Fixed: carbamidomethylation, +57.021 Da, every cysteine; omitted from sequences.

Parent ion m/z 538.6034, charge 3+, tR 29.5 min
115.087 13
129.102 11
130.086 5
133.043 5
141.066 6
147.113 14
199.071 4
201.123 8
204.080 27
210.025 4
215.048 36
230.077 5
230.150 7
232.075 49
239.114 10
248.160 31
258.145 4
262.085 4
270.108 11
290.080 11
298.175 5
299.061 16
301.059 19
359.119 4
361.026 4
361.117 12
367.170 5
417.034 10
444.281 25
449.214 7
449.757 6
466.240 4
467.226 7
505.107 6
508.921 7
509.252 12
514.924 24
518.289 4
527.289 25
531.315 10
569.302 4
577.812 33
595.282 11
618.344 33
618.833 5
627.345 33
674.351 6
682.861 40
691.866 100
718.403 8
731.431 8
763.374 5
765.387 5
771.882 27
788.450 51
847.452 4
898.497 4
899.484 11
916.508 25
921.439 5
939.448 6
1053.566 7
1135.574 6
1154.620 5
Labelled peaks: y1-H2O 129.10, y1-NH3 130.09, Imm-C(cam) 133.04, y1 147.11, int. VT 201.12, a2 204.08, y2-H2O 230.15, b2 232.08, int. TH 239.11, y2 248.16, int. GLS 258.15, int. CE-CO 262.09, int. CE 290.08, int. PVT 298.18, b3 361.12, int. THQ 367.17, y4 444.28, y9-H2O 2+ 449.76, int. VTHQ 466.24, int. EVTH 467.23, y14 3+ 514.92, y10 2+ 527.29, y5 531.32, y11-NH3 2+ 569.30, y11 2+ 577.81, y6 618.34, y12-NH3 2+ 618.83, y12 2+ 627.35, y13-H2O 2+ 682.86, y13 2+ 691.87, y7 731.43, y14-NH3 2+ 763.37, y14 2+ 771.88, y8 788.45, y9-H2O 898.50, y9-NH3 899.48, y9 916.51, y10 1053.57, y11 1154.62
Possible identities:
#1 ACEVTHQGLSSPVTK, probability 0.99
Modifications: only the fixed ones; Theoretical neutral mass: 1612.7879 Da; Matched intensity: 76%; Bond coverage: 13 of 14; Precursor neutral mass: 1612.788 Da; Termini: one end was not made by the enzyme

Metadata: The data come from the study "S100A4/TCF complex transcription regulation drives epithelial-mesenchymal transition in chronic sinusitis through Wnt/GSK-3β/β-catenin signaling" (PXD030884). Derived from Homo sapiens. Experimental condition: material: nasal mucosa tissue; clinical group: chronic rhinosinusitis. The digesting enzyme was trypsin. Spectra were recorded on Q Exactive HF using HCD fragmentation.